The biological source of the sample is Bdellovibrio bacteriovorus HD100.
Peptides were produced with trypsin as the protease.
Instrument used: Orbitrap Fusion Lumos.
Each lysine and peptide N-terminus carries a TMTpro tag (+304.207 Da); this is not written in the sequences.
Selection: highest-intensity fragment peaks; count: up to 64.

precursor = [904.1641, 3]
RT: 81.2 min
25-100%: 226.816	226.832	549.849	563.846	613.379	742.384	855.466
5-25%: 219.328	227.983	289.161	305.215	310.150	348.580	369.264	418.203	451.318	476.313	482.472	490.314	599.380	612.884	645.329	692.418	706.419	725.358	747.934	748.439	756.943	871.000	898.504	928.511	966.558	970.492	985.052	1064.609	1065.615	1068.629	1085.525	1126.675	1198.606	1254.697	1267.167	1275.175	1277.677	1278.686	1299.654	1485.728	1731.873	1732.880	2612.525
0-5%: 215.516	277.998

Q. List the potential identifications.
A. KNQFVWTIDDIPAGVENR (firm)

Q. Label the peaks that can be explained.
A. 563.846 = b(4) 2+, 855.466 = y(8), 742.384 = y(7), 613.379 = b(5) 2+, 1485.728 = y(13), 756.943 = b(7) 2+, 1299.654 = y(12), 928.511 = b(10) 2+, 1085.525 = y(10), 970.492 = y(9), 1198.606 = y(11), 706.419 = b(6) 2+, 490.314 = b(3) 2+, 748.439 = b(7)-H2O 2+ M+1, 725.358 = y(7)-NH3, 289.161 = y(2), 747.934 = b(7)-H2O 2+, 871.000 = b(9) 2+, 985.052 = b(11) 2+, 645.329 = y(6), 418.203 = y(3), 1732.880 = y(15) M+1, 1126.675 = b(4), 305.215 = intact tag, 369.264 = b(1) 2+, 1731.873 = y(15)

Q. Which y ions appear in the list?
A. y2, y3, y6, y7, y8, y9, y10, y11, y12, y13 and y15.

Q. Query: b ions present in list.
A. b1, b3, b4, b5, b6, b7, b9, b10 and b11.

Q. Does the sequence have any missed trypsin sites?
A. Yes, 1: after K1.

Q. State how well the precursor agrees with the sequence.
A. -1.1 ppm, based on a calculated m/z of 904.1651.